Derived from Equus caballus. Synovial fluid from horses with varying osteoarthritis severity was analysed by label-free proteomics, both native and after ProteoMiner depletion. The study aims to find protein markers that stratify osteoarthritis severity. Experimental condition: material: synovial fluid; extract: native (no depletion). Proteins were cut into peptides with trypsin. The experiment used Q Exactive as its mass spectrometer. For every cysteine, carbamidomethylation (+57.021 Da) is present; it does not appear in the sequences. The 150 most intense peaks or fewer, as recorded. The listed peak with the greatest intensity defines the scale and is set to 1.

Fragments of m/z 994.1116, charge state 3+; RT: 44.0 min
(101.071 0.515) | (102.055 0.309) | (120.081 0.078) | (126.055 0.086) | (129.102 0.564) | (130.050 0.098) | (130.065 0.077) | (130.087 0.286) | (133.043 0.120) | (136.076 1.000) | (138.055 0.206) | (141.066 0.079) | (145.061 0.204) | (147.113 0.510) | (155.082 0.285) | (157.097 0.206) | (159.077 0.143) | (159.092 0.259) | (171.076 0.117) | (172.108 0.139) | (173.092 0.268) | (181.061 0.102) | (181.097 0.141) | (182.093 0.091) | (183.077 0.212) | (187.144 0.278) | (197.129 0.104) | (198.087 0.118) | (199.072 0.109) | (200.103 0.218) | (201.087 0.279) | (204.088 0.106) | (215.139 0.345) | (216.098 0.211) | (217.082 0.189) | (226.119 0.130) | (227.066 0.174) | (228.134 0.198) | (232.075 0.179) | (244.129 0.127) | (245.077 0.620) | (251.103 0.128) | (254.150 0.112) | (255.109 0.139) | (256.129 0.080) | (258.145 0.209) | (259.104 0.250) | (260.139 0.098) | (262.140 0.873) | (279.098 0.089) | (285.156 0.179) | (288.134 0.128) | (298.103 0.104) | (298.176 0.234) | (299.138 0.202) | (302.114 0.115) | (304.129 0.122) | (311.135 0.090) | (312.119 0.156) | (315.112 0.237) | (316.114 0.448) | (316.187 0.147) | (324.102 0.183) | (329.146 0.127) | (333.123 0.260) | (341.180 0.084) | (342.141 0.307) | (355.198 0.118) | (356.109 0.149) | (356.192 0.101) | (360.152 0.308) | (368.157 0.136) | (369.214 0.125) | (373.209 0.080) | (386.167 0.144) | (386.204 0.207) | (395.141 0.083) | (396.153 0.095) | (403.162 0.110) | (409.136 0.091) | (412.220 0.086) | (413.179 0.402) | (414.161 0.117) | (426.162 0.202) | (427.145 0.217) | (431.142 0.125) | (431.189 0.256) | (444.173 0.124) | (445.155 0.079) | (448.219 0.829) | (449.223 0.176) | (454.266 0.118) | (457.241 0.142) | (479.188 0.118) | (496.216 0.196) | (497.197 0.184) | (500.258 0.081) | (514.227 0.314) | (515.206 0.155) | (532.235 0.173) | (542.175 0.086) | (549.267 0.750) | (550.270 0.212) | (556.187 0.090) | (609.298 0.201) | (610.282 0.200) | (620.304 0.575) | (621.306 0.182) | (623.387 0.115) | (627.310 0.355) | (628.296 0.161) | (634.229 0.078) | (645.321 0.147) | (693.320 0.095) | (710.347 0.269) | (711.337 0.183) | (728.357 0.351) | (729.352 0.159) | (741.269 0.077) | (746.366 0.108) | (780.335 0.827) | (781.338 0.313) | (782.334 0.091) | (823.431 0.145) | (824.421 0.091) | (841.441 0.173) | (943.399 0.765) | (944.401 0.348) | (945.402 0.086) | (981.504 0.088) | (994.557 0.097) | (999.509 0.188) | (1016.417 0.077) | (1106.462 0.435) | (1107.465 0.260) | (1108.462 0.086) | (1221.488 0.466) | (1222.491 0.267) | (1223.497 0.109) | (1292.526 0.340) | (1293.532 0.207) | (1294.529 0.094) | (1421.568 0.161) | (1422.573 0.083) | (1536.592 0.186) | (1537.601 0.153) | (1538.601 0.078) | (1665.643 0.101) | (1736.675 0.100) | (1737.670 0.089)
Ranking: {"SGNTATLTITGVQAEDEADYYCATWDK": "99%"}
PTMs: only the fixed ones
Chemical formula: C127H190N32O49S
Precursor error: +1.7 ppm
Organism: Equus caballus
Neutral mass: 2979.313 Da
Order not fixed by the main ion series: S1-G2, I9-Q13
Peak annotations: 101.071 is Imm-Q; 102.055 is Imm-E; 129.102 is y1-H2O; 130.087 is y1-NH3; 133.043 is Imm-C(cam); 136.076 is Imm-Y; 141.066 is int TG-H2O; 145.061 is b2; 147.113 is y1; 155.082 is int TA-H2O; 157.097 is int GV; 159.077 is int TG; 159.092 is Imm-W; 172.108 is int QA-CO; 173.092 is int TA; 183.077 is int AE-H2O; 187.144 is int TL-CO; 197.129 is int TL-H2O; 200.103 is int QA; 201.087 is int AE; 215.139 is int TL; 216.098 is y3-NH3++; 217.082 is int ED-CO; 227.066 is int ED-H2O; 228.134 is int VQ; 232.075 is int CA; 244.129 is y2-H2O; 245.077 is int ED; 251.103 is int DY-CO; 258.145 is int TGV; 259.104 is b3; 260.139 is int TW-CO; 262.140 is y2; 279.098 is int DY; 285.156 is int GVQ; 288.134 is int TW; 298.103 is int AED-H2O; 298.176 is int TLT-H2O; 302.114 is int WD; 311.135 is int QAE-H2O; 315.112 is int CAT-H2O; 316.114 is int AED; 316.187 is int TLT; 324.102 is int YC; 329.146 is int QAE; 333.123 is int CAT; 342.141 is b4-H2O; 356.192 is int GVQA; 360.152 is b4; 373.209 is int TITG; 386.204 is int TGVQ; 395.141 is int YCA; 403.162 is int TWD; 413.179 is b5-H2O; 414.161 is b5-NH3; 431.142 is int DEAD; 431.189 is b5; 444.173 is int QAED; 445.155 is int AEDE; 448.219 is y3; 449.223 is y3 iso1; 514.227 is b6-H2O; 515.206 is b6-NH3; 532.235 is b6; 549.267 is y4; 550.270 is y4 iso1; 620.304 is y5; 621.306 is y5 iso1; 627.310 is b7-H2O; 628.296 is b7-NH3; 645.321 is b7; 728.357 is b8-H2O; 746.366 is b8; 780.335 is y6; 781.338 is y6 iso1; 782.334 is y6 iso2; 841.441 is b9-H2O; 943.399 is y7; 944.401 is y7 iso1; 945.402 is y7 iso2; 999.509 is b11-H2O; 1106.462 is y8; 1107.465 is y8 iso1; 1108.462 is y8 iso2; 1221.488 is y9; 1222.491 is y9 iso1; 1223.497 is y9 iso2; 1292.526 is y10; 1293.532 is y10 iso1; 1294.529 is y10 iso2; 1421.568 is y11; 1422.573 is y11 iso1; 1536.592 is y12; 1537.601 is y12 iso1; 1538.601 is y12 iso2; 1665.643 is y13; 1736.675 is y14; 1737.670 is y14 iso1